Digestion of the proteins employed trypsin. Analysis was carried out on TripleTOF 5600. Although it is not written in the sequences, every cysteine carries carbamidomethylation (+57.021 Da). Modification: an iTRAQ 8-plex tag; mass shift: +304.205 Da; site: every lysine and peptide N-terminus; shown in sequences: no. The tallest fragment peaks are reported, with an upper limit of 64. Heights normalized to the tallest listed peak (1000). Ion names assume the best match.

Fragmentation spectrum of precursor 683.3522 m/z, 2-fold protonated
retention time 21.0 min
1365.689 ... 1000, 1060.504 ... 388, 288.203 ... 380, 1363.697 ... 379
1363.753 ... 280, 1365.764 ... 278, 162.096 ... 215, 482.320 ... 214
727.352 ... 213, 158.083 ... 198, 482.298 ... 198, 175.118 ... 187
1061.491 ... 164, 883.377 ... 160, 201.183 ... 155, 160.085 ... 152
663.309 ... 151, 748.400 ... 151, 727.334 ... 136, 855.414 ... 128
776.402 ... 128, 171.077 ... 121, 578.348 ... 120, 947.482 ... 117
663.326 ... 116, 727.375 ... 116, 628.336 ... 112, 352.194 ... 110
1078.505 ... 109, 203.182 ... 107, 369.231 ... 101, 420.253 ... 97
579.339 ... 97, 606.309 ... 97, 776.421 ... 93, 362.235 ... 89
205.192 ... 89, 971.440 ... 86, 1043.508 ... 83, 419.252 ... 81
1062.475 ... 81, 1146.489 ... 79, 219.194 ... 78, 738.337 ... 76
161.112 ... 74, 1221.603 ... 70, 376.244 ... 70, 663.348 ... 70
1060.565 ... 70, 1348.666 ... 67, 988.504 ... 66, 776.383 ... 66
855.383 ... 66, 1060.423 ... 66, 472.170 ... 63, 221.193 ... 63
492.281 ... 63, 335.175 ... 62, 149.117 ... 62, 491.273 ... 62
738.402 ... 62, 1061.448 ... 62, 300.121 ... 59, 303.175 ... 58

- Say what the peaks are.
  1365.689 is parent; 288.203 is y2; 175.118 is y1; 628.336 is y5; 1078.505 is b7; 606.309 is b3-NH3; 419.252 is b1

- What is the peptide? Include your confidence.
  NFGDQPDIR [95%]

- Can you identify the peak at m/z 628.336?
  The signal at m/z 628.336 corresponds to y5, namely the last 5 residues (QPDIR), charge 1+.

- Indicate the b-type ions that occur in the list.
  b1 and b7.

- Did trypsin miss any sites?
  None were missed.

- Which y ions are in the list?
  y1, y2 and y5.